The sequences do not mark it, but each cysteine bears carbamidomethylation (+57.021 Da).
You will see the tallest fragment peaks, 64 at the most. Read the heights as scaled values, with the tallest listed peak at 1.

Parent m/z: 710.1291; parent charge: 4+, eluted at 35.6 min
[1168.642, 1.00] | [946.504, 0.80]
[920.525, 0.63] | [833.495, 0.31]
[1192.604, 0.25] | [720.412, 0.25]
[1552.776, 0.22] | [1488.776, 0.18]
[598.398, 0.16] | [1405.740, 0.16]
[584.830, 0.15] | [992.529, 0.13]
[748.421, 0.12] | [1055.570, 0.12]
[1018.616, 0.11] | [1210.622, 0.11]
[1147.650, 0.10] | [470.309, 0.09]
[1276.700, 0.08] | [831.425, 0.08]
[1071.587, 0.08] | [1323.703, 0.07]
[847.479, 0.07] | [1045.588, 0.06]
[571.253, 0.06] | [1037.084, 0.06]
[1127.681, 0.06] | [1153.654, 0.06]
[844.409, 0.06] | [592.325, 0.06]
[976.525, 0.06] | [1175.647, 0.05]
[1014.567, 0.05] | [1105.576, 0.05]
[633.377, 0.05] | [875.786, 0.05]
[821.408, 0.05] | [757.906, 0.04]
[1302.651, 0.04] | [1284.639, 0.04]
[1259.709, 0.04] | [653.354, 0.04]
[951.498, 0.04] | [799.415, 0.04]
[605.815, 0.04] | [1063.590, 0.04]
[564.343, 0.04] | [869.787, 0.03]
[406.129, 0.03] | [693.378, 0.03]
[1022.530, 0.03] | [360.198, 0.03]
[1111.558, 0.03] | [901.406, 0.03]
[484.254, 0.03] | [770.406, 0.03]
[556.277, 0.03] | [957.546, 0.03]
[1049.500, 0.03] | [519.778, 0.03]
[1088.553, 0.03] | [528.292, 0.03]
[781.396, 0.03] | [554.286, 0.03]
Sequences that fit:
#1 LVM(ox)EEEPLRPLVIGGDH(ox)SISYPVVR (prob. 30%)
#2 LVM(ox)EEEPLRPLVLGGDH(ox)SISYPVVR (prob. 10%)
I/L variants: identical fragment masses.
Neutral mass: 2836.487 Da
Marked peaks, taking the likeliest candidate:
- 360.198: b3
- 406.129: internal M(ox)EE
- 470.309: y4
- 528.292: y9-H2O^2
- 554.286: b5-CH4SO
- 605.815: b10^2
- 633.377: y5
- 653.354: b11-H2O^2
- 720.412: y6
- 757.906: y14^2
- 833.495: y7
- 875.786: y23^3
- 920.525: y8
- 946.504: precursor^3
- 1037.084: y19-H2O^2
- 1055.570: y9-H2O
- 1192.604: b10-H2O
- 1210.622: b10
- 1259.709: b11-CH4SO
- 1284.639: y12-H2O
- 1302.651: y12
- 1323.703: b11
- 1405.740: b12-NH3

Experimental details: Organism of origin: Arabidopsis thaliana. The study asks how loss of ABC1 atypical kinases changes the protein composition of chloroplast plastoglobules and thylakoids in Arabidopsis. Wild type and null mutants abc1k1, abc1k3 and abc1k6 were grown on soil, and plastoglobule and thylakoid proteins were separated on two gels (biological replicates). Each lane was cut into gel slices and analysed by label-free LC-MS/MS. The sample: strain: Col-0; time: 2.5 weeks growth; medium: soil, 16 hour photoperiod. Protease for the digest: trypsin. Instrument used: Q Exactive.